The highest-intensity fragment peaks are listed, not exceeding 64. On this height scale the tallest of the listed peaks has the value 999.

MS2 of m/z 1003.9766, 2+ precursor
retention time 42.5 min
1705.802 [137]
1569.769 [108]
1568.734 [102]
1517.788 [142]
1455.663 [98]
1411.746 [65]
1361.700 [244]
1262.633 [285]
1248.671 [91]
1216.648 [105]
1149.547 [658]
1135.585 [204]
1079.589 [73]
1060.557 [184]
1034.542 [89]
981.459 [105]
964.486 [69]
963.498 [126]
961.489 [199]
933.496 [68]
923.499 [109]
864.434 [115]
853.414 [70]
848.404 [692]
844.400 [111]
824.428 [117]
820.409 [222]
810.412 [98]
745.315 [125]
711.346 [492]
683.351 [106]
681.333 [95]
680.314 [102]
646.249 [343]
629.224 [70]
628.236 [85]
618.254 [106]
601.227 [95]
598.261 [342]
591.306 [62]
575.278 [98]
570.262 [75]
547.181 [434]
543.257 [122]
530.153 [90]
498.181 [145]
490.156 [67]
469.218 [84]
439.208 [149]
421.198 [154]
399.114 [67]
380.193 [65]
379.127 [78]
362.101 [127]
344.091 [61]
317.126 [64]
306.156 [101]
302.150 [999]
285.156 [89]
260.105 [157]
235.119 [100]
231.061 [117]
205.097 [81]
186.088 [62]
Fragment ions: 205.10 is y1 +W, 302.15 is y2 +P, 439.21 is y3 +H, 681.33 is y5 +EI, 844.40 is y6 +Y, 981.46 is y7 +H, 1149.55 is y9 +PA, 575.28 is y9++, 1262.63 is y10 +L, 1361.70 is y11 +V, 1517.79 is y13 +GV, 231.06 is b2 +DD, 362.10 is b3 +M, 490.16 is b4 +Q, 547.18 is b5 +G, 646.25 is b6 +V, 745.32 is b7 +V, 1455.66 is b13, 1568.73 is b14 +I, 1705.80 is b15 +H, 421.20 is y3-H2O, 344.09 is b3-H2O, 530.15 is b5-NH3, 628.24 is b6-H2O, 629.22 is b6-NH3, 618.25 is a6, 186.09 is int(QG), 235.12 is int(HP), 260.11 is int(MQ), 285.16 is int(QGV), 306.16 is int(PAH), 317.13 is int(MQG), 380.19 is int(EIH), 469.22 is int(PAHY), 543.26 is int(HYEI), 598.26 is int(PAHYE), 711.35 is int(PAHYEI)
Hits:
1) DDMQGVVLPAHYEIHPW, 0.99
Mods: none; Chemical formula: C92H131N23O26S; Error: +1.5 ppm; Bond coverage: 14 of 16; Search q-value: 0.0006; Observed mass: 2005.939 Da; Residues the ladder does not order: P9-A10

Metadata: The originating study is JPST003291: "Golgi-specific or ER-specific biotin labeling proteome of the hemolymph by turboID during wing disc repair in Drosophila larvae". Sample origin: Drosophila melanogaster. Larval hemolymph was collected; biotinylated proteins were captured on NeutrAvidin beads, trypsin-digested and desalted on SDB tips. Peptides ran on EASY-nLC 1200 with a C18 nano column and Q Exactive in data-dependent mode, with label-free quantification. Protein cleavage by trypsin. The instrument was Q Exactive, and the fragmentation method was HCD.